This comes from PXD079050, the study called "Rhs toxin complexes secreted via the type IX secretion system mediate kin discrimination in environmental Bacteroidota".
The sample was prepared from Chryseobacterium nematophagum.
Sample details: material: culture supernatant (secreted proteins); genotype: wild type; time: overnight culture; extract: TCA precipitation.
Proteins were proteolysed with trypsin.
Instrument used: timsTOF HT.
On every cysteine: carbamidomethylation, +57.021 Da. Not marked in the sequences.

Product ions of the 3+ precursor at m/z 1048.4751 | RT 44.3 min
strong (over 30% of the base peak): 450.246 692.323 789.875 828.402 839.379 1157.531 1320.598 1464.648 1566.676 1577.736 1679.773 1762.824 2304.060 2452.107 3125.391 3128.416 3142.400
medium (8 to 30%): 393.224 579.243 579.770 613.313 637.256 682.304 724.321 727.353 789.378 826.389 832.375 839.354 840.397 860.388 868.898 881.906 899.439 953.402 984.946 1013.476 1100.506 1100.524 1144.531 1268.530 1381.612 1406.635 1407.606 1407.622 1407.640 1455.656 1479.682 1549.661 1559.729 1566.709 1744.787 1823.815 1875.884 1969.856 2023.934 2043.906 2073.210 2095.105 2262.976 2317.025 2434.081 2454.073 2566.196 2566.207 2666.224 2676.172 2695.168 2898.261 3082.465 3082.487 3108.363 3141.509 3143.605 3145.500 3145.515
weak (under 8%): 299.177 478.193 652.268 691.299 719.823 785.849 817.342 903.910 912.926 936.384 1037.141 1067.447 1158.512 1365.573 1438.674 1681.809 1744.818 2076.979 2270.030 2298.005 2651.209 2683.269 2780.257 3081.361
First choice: AEYNTLM[Oxidation]NNNSLGQIGSYGSNATNYGFAR (secure)
Theoretical neutral mass: 3142.4050 Da; Mass error: -0.5 ppm; Share of listed intensity explained: 53%; Bond coverage: 23 of 28; Order taken from the database: A1-Y3, N10-S11, G13-Q14, A28-R29
What each peak is: 393.224 -> y3, 450.246 -> y4, 478.193 -> b4, 579.243 -> b5, 613.313 -> y5, 692.323 -> b6, 724.321 -> y14-NH3^2, 727.353 -> y6, 789.378 -> y15^2, 828.402 -> y7, 839.354 -> b7, 881.906 -> y17^2, 899.439 -> y8, 936.384 -> b8-NH3, 953.402 -> b8, 1013.476 -> y9, 1067.447 -> b9, 1100.506 -> y10, 1144.531 -> y22-NH3^2, 1157.531 -> y11, 1268.530 -> b11, 1320.598 -> y12, 1381.612 -> b12, 1407.622 -> y13, 1464.648 -> y14, 1549.661 -> b14-NH3, 1559.729 -> y15-H2O, 1566.676 -> b14, 1577.736 -> y15, 1679.773 -> b15, 1744.818 -> y17-H2O, 1762.824 -> y17, 1823.815 -> b17, 1875.884 -> y18, 1969.856 -> b18-NH3, 2043.906 -> b19, 2076.979 -> y20, 2298.005 -> b22-H2O, 2434.081 -> y23-H2O, 2452.107 -> y23, 2666.224 -> y25, 2676.172 -> b25-H2O, 2780.257 -> y26, 2898.261 -> b27